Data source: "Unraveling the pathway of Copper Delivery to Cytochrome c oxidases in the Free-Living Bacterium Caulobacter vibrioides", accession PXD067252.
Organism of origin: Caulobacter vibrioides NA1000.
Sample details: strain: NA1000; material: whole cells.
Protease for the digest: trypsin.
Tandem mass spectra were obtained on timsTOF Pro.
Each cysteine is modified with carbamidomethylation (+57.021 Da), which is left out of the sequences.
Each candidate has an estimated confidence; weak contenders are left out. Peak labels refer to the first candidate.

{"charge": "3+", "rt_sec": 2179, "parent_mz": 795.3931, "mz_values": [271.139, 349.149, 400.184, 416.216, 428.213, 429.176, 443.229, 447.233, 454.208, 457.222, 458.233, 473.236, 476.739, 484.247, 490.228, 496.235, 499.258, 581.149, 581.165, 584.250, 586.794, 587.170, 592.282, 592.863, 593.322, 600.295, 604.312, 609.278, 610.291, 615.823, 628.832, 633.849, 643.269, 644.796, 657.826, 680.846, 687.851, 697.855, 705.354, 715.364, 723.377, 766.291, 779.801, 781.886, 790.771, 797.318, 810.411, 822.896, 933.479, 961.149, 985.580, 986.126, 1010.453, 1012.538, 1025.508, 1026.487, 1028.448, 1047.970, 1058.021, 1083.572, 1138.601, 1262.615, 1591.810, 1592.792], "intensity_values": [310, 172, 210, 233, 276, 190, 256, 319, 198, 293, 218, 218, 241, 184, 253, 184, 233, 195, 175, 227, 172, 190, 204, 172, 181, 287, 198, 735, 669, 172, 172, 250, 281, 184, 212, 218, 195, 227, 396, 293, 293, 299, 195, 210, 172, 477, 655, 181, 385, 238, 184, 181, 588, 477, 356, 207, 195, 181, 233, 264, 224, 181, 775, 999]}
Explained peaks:
447.233 y4
610.291 y5
723.377 y6
810.411 y7
1025.508 y9
1138.601 y10
271.139 b3
400.184 b4
592.282 y5-H2O
705.354 y6-H2O
604.312 y11-H2O 2+
1028.448 b11-H2O
416.216 internal SLSQ
Possible peptides:
  NGVEAASQTSTLSLSQSLYTNGR (confidence 0.90)
Matched intensity: 23%
Backbone bonds with an ion: 8 of 22
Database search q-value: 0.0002
Source protein: Type I secretion outer membrane protein RsaFa (rsaFa, A0A0H3C731)
Residues: 92-114
Observed mass: 2383.157 Da
Stretches of unproven order: N1-V3, A5-S13, S15-Q16, T20-R23